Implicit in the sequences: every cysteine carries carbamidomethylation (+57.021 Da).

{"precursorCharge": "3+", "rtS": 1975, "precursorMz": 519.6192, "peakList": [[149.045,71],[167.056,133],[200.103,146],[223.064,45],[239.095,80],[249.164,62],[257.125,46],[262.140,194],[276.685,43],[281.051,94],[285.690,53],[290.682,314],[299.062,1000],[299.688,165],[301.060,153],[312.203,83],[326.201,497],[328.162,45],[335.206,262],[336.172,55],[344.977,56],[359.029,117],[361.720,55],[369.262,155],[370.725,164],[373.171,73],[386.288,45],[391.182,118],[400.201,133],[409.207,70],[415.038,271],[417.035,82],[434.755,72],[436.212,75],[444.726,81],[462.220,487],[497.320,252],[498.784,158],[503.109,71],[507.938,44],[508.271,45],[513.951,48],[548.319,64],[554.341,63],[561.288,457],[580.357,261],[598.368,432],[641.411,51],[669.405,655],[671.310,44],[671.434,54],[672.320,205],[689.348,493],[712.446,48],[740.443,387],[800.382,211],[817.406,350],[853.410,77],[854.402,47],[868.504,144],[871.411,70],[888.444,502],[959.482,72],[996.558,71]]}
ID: RLVQTAAQQVAEDK, 0.99
Modifications: none | Matched intensity: 74% | Bonds covered: 10 of 13 | Precursor neutral mass: 1555.836 Da | Order not shown by the fragments: R1-V3, D13-K14
Ions assigned:
m/z 669.405: b6+
m/z 888.444: y8+
m/z 326.201: b6-H2O++
m/z 689.348: y6+
m/z 462.220: y4+
m/z 561.288: y5+
m/z 598.368: b5+
m/z 740.443: b7+
m/z 817.406: y7+
m/z 290.682: b5-H2O++
m/z 335.206: b6++
m/z 580.357: b5-H2O+
m/z 497.320: b4+
m/z 800.382: y7-NH3+
m/z 672.320: y6-NH3+
m/z 262.140: y2+
m/z 299.688: b5++
m/z 370.725: b7++
m/z 498.784: b9++
m/z 369.262: b3+
m/z 200.103: internal-AQ
m/z 868.504: b8+
m/z 400.201: y7-H2O++
m/z 391.182: y3+
m/z 444.726: y8++
m/z 436.212: y8-NH3++
m/z 373.171: y3-H2O+
m/z 959.482: y9+
m/z 434.755: b8++
m/z 996.558: b9+
m/z 871.411: y8-NH3+
m/z 409.207: y7++
m/z 548.319: b10++
m/z 249.164: b4++
m/z 336.172: y6-H2O++
m/z 361.720: b7-H2O++
m/z 641.411: a6+
m/z 712.446: a7+
m/z 257.125: internal-QQ
m/z 328.162: internal-AQQ

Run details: The sample was obtained from Homo sapiens. MS/MS fragmentation: HCD.